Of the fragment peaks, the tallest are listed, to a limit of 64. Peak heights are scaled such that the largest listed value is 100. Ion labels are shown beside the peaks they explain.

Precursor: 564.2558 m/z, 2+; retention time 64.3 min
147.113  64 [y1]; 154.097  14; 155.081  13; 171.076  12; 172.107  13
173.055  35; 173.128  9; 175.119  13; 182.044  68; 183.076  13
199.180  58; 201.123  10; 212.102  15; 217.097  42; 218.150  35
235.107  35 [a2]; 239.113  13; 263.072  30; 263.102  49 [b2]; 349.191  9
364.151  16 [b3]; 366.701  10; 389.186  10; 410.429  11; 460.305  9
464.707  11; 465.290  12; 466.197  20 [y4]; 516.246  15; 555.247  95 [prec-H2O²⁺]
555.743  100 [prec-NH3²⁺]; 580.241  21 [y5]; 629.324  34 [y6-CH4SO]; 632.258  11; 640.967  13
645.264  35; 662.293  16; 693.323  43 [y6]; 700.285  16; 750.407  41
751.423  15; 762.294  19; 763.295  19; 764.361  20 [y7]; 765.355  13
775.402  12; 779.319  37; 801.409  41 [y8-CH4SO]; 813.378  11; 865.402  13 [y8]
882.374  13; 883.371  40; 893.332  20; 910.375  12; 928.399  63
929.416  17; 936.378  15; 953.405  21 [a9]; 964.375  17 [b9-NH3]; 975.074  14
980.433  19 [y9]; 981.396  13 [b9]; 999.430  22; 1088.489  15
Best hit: FDTALNM[Oxidation]GDK (confidence 0.99)
Calculated mass: 1126.4965 Da | Matched intensity: 39% | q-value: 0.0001 | Observed mass: 1126.497 Da

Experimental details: Sample details: organism: Bdellovibrio bacteriovorus; material: cells; extract: whole cell extract; method: Q Exactive, HCD, 120 min gradient. Proteolysis: trypsin. Fragmentation method: HCD.